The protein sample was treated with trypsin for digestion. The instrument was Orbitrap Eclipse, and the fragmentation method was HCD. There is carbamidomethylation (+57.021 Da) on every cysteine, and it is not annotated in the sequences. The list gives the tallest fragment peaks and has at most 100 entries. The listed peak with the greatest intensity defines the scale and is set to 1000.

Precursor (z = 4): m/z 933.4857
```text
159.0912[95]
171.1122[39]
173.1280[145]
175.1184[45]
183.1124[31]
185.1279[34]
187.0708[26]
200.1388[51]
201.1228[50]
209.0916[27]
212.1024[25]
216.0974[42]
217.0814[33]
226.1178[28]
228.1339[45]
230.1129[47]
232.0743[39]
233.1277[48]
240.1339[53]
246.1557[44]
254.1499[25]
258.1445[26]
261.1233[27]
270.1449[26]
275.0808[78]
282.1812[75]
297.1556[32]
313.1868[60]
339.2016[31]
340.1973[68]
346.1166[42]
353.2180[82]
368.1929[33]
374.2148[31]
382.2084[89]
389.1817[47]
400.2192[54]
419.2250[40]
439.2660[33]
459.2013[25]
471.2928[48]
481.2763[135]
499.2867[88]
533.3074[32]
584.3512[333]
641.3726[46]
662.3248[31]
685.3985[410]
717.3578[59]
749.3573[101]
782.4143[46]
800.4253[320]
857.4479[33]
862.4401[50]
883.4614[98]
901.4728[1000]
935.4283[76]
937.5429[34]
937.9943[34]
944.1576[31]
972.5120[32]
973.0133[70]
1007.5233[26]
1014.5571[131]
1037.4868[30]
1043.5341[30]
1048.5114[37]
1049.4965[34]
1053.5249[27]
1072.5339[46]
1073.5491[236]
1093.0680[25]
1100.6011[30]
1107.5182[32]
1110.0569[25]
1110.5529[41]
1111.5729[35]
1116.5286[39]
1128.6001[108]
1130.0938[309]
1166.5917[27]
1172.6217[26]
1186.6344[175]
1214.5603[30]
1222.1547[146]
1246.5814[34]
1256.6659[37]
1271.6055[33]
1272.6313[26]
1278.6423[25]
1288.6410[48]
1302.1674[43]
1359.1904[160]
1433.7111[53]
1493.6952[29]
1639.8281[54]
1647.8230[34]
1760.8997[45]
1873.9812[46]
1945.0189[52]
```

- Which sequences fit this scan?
  LAQSVPNKVYSMDLVAARSDIIACNITDTPLQAR
Confidence: very strong, 99%
Close rivals: none close

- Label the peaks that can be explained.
  171.1122,int. VA
175.1184,y1
185.1279,b2
200.1388,int. NI-CO
212.1024,int. PN
216.0974,int. QS
217.0814,int. TD
228.1339,int. NI
232.0743,int. AC
246.1557,y2
275.0808,int. CN
313.1868,b3
339.2016,int. PLQ
340.1973,int. PNK
346.1166,int. ACN
374.2148,y3
382.2084,b4-H2O
400.2192,b4
439.2660,int. VPNK
459.2013,int. IACN
471.2928,a5
481.2763,b5-H2O
499.2867,b5
584.3512,y5
685.3985,y6
717.3578,b13(2+)
782.4143,y7-H2O
800.4253,y7
883.4614,y8-H2O
901.4728,y8
937.5429,b9
944.1576,b26(3+)
972.5120,b18(2+)
973.0133,b18(2+) iso1
1007.5233,b19-NH3(2+)
1014.5571,y9
1043.5341,y19(2+)
1073.5491,b20(2+)
1093.0680,y20(2+)
1100.6011,b10
1111.5729,y10-NH3
1128.6001,y10
1130.0938,b21(2+)
1186.6344,b22(2+)
1222.1547,b23(2+)
1271.6055,y11-NH3
1288.6410,y11
1302.1674,b24(2+)
1359.1904,b25(2+)
1433.7111,b13

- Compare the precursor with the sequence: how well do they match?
  The calculated m/z comes out at 933.4868, for an error of -1.2 ppm.

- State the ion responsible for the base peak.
  m/z 901.4728 is y8: the last 8 residues (TDTPLQAR), charge 1+.

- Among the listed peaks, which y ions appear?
  y1, y2, y3, y5, y6, y7, y8, y9, y10, y11, y19 and y20.